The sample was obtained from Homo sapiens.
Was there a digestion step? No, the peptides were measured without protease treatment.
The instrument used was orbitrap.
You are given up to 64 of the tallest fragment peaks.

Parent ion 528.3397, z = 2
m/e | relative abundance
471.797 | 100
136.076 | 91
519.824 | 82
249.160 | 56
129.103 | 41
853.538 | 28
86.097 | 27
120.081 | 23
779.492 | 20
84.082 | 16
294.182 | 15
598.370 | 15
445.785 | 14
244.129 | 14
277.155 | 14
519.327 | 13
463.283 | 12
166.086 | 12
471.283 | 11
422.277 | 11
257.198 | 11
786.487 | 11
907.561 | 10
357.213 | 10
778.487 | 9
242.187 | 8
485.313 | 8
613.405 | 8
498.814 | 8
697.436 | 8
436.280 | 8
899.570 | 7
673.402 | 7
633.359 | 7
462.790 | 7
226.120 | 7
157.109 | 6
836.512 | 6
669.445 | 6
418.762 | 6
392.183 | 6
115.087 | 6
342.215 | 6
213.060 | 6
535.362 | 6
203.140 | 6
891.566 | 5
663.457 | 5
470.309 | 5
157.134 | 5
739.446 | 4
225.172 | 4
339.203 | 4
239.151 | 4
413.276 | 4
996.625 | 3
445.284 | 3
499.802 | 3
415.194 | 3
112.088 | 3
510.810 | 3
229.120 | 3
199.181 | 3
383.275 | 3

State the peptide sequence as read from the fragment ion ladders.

Precursor record: m/z 528.3397 | charge 2+ | neutral mass 1054.665 Da.

From a start of water plus a proton (19.018), the y ions read from the C-terminal end:
y2 203.140: +184.122 = maybe A + L/I; order not shown
y 673.402: +470.262 = a gap, left open
y 786.487: +113.085 = L/I
y 899.570: +113.083 = L/I
Taking the last y ion from MH+ leaves 156.10 = R

b ions in order from the N-terminus, measured from a proton (1.007):
b 383.275: +382.268 = a gap, left open
b 470.309: +87.034 = S
b 598.370: +128.061 = Q
b 697.436: +99.066 = V
b 853.538: +156.102 = R
Step from the last b ion to MH+ less water: 184.12 = maybe A + L/I; order not shown

These steps get as far as RLLSQVR{184.122}, leaving the gaps open. L = Leu or Ile.

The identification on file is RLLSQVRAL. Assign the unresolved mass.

- AL: calculated 184.121, observed 184.122
Whole peptide: calculated 1054.661 Da, measured 1054.665.

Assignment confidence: very high, 99%
Ion assignments: precursor-NH3++ = 519.824 | b7+ = 853.538 | imm(L/I) = 86.097 | b5+ = 598.370 | precursor-H2O++ = 519.327 | y7+ = 786.487 | b6+ = 697.436 | y8+ = 899.570 | y6+ = 673.402 | b8++ = 462.790 | b7-NH3+ = 836.512 | a6+ = 669.445 | b7-NH3++ = 418.762 | y3-NH3+ = 342.215 | y2+ = 203.140 | b4+ = 470.309 | imm(R-NH3) = 112.088 | b3+ = 383.275
Probable second peptide in the scan: YLDKIKKF/2 at m/z 527.82, with y1+ = 166.086 | b2+ = 277.155 | y2+ = 294.182 | b3+ = 392.183 | y3+ = 422.277 | y4+ = 535.362 | b5+ = 633.359 | y5+ = 663.457 | y6+ = 778.487 | y7+ = 891.566